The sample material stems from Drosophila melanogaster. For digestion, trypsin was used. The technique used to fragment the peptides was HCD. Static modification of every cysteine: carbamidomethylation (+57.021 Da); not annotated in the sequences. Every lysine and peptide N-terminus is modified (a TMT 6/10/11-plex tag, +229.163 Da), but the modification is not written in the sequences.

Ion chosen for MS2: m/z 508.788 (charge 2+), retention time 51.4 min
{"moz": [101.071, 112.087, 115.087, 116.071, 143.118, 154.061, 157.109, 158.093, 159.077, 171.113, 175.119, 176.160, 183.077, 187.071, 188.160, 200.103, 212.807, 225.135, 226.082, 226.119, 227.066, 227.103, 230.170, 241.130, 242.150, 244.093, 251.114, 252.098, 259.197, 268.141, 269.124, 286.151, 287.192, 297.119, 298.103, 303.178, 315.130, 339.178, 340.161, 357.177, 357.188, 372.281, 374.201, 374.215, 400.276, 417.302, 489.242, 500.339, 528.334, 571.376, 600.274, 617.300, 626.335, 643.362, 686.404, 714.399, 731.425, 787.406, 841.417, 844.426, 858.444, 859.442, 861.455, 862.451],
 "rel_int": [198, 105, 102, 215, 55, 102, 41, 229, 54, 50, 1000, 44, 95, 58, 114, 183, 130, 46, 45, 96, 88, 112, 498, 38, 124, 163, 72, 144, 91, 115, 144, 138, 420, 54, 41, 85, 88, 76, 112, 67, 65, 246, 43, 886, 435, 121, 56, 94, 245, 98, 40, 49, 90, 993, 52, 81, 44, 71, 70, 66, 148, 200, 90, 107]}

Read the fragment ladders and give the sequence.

Precursor record: m/z 508.788 | charge 2+ | neutral mass 1015.561 Da.

Reading from the C-terminal end, the y series starts at water plus a proton (19.018):
y1 175.119: +156.101 = R
y2 303.178: +128.059 = Q
y3 374.215: +71.037 = A
y4 489.242: +115.027 = D
y5 617.300: +128.058 = Q
From the last y ion to the whole peptide (MH+): 399.27 = maybe A + V, or G + L/I, after taking off the terminal +229.16; order not shown

b ions: N-terminus first, starting mass one proton (1.007):
b1 287.192: +286.185 = G with the terminal +229.16
b2 400.276: +113.084 = L/I
b3 528.334: +128.058 = Q
b4 643.362: +115.028 = D
b5 714.399: +71.037 = A
MH+ less water exceeds the last b ion by 284.16, corresponding to maybe Q + R; order not shown

The matched peptide reads GLQDAQR and has a calculated mass of 1015.561 Da. The steps do not tell L from I, so the letters chosen there are not shown by the ladders.

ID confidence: firm
What each peak is: 101.071 is immonium Q; 112.087 is immonium R-NH3; 157.109 is y1-H2O+; 158.093 is y1-NH3+; 159.077 is internal-DA-CO; 175.119 is y1+; 187.071 is internal-DA; 200.103 is internal-AQ; 230.170 is intact tag; 242.150 is internal-LQ; 244.093 is internal-QD; 259.197 is a1+; 286.151 is y2-NH3+; 287.192 is b1+; 303.178 is y2+; 315.130 is internal-QDA; 357.177 is internal-LQD; 357.188 is y3-NH3+; 372.281 is a2+; 374.215 is y3+; 400.276 is b2+; 489.242 is y4+; 500.339 is a3+; 528.334 is b3+; 600.274 is y5-NH3+; 617.300 is y5+; 626.335 is b4-NH3+; 643.362 is b4+; 686.404 is a5+; 714.399 is b5+